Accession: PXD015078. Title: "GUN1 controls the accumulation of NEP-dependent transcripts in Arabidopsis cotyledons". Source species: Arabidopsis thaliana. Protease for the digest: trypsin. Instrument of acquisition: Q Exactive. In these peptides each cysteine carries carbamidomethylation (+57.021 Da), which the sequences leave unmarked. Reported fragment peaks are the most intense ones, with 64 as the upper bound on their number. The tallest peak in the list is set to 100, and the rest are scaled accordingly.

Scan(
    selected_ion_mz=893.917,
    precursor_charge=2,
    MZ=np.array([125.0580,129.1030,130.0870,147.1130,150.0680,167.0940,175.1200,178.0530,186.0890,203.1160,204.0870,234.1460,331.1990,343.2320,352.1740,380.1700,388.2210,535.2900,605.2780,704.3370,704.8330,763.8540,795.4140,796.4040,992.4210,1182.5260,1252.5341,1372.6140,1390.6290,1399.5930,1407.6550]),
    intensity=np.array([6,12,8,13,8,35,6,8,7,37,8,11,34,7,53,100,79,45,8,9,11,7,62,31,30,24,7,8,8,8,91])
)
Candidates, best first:
1. GQGHPQGNSEPYFGPSK - very strong
Bonds covered: 9 of 16
Identified fragments: 129.10 -> y1-18, 130.09 -> y1-17, 147.11 -> y1, 186.09 -> b2, 234.15 -> y2, 331.20 -> y3, 352.17 -> a4, 380.17 -> b4, 388.22 -> y4, 535.29 -> y5, 605.28 -> b6, 704.34 -> y13^2, 704.83 -> y13^2 isotope, 763.85 -> y14-18^2, 795.41 -> y7, 992.42 -> b10, 1182.53 -> y11, 1252.53 -> b12, 1390.63 -> y13-17, 1399.59 -> b13, 1407.66 -> y13